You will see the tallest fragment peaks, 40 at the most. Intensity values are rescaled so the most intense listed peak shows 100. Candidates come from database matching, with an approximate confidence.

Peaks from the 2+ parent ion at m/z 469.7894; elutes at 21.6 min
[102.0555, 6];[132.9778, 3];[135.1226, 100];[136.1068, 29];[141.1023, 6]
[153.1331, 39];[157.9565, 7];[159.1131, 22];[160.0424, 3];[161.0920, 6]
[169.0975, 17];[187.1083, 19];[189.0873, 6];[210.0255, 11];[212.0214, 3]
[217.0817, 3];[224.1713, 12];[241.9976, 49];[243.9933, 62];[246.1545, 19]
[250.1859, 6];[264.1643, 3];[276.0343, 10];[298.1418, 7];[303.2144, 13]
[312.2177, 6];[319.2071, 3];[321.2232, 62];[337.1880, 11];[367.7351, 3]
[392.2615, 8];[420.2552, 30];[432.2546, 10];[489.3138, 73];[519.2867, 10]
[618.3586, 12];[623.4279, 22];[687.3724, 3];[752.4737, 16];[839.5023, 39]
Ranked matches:
* VSEK(+6.02)PAPAK(+6.02): confident
PTMs: a heavy SILAC label on K4 and a heavy SILAC label on K9
Intensity explained: 76%
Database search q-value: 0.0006
Species: Mus musculus
Neutral mass: 937.564 Da
Order not fixed by the main ion series: none
Identified fragments: 153.1331 -> y1, 224.1713 -> y2, 321.2232 -> y3, 392.2615 -> y4, 489.3138 -> y5, 623.4279 -> y6, 312.2177 -> y6²⁺, 752.4737 -> y7, 839.5023 -> y8, 420.2552 -> y8²⁺, 187.1083 -> b2, 618.3586 -> b6, 135.1226 -> y1-H2O, 136.1068 -> y1-NH3, 303.2144 -> y3-H2O, 367.7351 -> y7-H2O²⁺, 169.0975 -> b2-H2O, 298.1418 -> b3-H2O, 432.2546 -> b4-H2O, 159.1131 -> a2, 189.0873 -> internal-SE-CO, 217.0817 -> internal-SE, 246.1545 -> internal-EK(+6.02)-H2O, 264.1643 -> internal-EK(+6.02), 337.1880 -> internal-PAPA, 102.0555 -> immonium E

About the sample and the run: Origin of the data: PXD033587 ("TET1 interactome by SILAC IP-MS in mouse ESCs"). Species: Mus musculus. The sample: material: embryonic stem cells; silac mix: Tet1 FLAG IP (light) vs empty vector IP (heavy). Peptides were produced with trypsin as the protease. Mass spectrometer LTQ Orbitrap Velos, fragmentation HCD.